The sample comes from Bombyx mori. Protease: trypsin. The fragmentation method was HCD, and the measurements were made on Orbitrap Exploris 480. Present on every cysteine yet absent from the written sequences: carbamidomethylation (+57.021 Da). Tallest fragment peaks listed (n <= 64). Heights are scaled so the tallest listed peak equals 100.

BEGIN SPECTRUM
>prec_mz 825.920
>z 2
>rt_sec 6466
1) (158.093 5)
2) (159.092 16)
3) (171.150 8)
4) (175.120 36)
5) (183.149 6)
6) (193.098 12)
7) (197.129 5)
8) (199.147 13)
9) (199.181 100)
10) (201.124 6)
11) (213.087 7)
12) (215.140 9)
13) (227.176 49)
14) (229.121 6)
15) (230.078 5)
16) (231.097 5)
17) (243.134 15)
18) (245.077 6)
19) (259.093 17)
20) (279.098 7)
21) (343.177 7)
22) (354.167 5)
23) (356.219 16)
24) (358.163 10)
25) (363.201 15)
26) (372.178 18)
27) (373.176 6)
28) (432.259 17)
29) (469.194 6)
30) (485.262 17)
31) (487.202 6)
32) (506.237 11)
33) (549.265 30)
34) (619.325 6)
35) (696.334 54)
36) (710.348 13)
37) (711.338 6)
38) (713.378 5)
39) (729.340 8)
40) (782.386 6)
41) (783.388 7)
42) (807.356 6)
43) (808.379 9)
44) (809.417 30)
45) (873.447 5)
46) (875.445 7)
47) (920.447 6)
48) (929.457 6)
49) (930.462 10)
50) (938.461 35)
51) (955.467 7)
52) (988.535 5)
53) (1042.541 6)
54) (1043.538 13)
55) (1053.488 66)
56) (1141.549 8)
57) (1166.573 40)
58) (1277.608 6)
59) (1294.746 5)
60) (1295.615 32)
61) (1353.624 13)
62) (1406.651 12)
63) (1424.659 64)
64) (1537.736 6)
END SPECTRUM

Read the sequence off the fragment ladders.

From precursor m/z 825.920 and charge 2+, the neutral mass comes to 1649.825 Da.

y series, C-terminal end first, starting from the mass of water plus a proton (19.018):
y1 175.120: +156.102 = R
y3 363.201: +188.081 = a gap that fits G + M, or S + T (order open)
y ion 549.265: +186.064 = a gap that fits W, or A + D, or E + G (order open)
y ion 696.334: +147.069 = F
y ion 809.417: +113.083 = L/I
y ion 938.461: +129.044 = E
y ion 1053.488: +115.027 = D
y ion 1166.573: +113.085 = L/I
y ion 1295.615: +129.042 = E
y ion 1424.659: +129.044 = E
y ion 1537.736: +113.077 = L/I
From: last y ion; to: whole peptide (MH+); difference: 113.10 = L/I

b series (read from the N-terminus; start 1.007, a proton):
b2 227.176: +226.169 = possibly L/I + L/I
b3 356.219: +129.043 = E
b4 485.262: +129.043 = E
b6 713.378: +228.116 = a gap that fits D + L/I, or E + V (order open)

Combined: LLEELDELF<gap 186.064><gap 188.081>R. These steps give only the mass of each gap. L is written for L/I.

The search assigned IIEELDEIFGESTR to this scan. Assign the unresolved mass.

Gap 186.064 -> GE (186.064)
Gap 188.081 -> ST (188.080)
Peptide mass: 1649.815 Da (calculated).

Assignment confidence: firm, 99%
Peak labels:
158.093  y1-NH3
175.120  y1
199.181  a2
201.124  internal LD-CO
215.140  internal IE-CO
227.176  b2
229.121  internal LD
231.097  internal EE-CO
243.134  internal IE
245.077  internal DE
259.093  internal EE
354.167  internal IEE-H2O
356.219  b3
358.163  internal ELD
363.201  y3
372.178  internal IEE
485.262  b4
487.202  internal EELD
549.265  y5
696.334  y6
713.378  b6
809.417  y7
920.447  y8-H2O
938.461  y8
1053.488  y9
1166.573  y10
1277.608  y11-H2O
1295.615  y11
1406.651  y12-H2O
1424.659  y12
1537.736  y13